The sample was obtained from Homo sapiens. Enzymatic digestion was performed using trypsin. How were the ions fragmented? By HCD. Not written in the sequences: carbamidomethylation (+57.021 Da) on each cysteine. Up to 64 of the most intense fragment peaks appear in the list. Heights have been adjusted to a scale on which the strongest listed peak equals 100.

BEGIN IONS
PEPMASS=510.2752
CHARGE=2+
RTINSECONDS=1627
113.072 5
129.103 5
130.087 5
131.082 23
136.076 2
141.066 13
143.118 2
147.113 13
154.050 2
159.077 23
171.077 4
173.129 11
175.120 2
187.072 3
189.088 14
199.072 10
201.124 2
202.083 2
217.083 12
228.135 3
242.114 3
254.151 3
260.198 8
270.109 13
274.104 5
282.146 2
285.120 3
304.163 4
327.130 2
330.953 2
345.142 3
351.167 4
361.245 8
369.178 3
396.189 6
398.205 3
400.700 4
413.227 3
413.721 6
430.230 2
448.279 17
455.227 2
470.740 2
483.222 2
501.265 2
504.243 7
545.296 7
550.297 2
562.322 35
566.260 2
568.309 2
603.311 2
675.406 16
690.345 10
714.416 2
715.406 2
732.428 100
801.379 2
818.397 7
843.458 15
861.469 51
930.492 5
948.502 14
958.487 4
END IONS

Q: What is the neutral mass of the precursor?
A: Take the m/z, subtract 1.00728, multiply what remains by 2, and you get 1018.536 Da.

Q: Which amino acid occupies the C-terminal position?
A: K, lysine.

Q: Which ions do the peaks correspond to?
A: y1+ +K at 147.113, y2+ +L at 260.198, y3+ +T at 361.245, y4+ +S at 448.279, y5+ +N at 562.322, y6+ +L at 675.406, y7+ +G at 732.428, y8+ +E at 861.469, y9+ +S at 948.502, b2+ +AS at 159.077, b4+ +EG at 345.142, y1-H2O+ at 129.103, y1-NH3+ at 130.087, y5-NH3+ at 545.296, y7-H2O+ at 714.416, y7-NH3+ at 715.406, y8-H2O+ at 843.458, y9-H2O+ at 930.492, b2-H2O+ at 141.066, b3-H2O+ at 270.109, b4-H2O+ at 327.130, a2+ at 131.082, precursor-H2O++ at 501.265, ST-H2O internal at 171.077, EG internal at 187.072, ST internal at 189.088, SE-H2O internal at 199.072, NS internal at 202.083, SE internal at 217.083, LN internal at 228.135, SEG internal at 274.104

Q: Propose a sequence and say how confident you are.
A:
  ASEGLNSTLK - very high

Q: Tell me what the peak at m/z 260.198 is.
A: That's y2+ at m/z 260.198, in other words the last 2 residues (LK), charge 1+.

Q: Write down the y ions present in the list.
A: y1, y2, y3, y4, y5, y6, y7, y8 and y9.

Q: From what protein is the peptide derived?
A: tRNA:m(4)X modification enzyme TRM13 homolog (TRMT13, Q9NUP7), residues 129 to 138.

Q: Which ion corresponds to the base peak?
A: m/z 732.428 is due to y7+, that is, the last 7 residues (GLNSTLK), charge 1+.